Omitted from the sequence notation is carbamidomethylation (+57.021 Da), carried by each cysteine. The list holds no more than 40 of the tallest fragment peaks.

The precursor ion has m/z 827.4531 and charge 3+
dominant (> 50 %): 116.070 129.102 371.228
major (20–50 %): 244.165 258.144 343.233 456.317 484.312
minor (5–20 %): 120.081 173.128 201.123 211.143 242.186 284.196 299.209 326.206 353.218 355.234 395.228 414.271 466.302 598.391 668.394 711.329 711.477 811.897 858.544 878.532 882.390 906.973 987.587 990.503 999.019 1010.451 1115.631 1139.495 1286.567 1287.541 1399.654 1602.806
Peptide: SLGLIPSPISGGDGNQEFLLAGLKP (almost certain)
Modified residues: none
Precursor mass error: +2.1 ppm
Share of listed intensity explained: 76%
Backbone bonds with an ion: 13 of 24
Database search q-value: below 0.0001
Neutral mass: 2479.337 Da
Ions assigned: 116.070 (y1), 120.081 (immonium F), 173.128 (a2), 201.123 (b2), 211.143 (int. IP), 242.186 (int. LK), 244.165 (y2), 258.144 (b3), 284.196 (int. LGL), 299.209 (int. GLK), 343.233 (a4), 353.218 (b4-H2O), 355.234 (int. LLAG), 371.228 (b4), 395.228 (int. IPSP), 414.271 (y4), 456.317 (a5), 466.302 (b5-H2O), 484.312 (b5), 598.391 (y6), 668.394 (b7), 711.477 (y7), 858.544 (y8), 878.532 (b9), 906.973 (y18 2+), 987.587 (y9), 990.503 (y20-NH3 2+), 999.019 (y20 2+), 1602.806 (y16)

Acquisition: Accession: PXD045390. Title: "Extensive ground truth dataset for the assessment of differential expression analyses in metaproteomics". The proteins were cleaved with trypsin. Fragmentation: HCD; instrument: Orbitrap Exploris 480.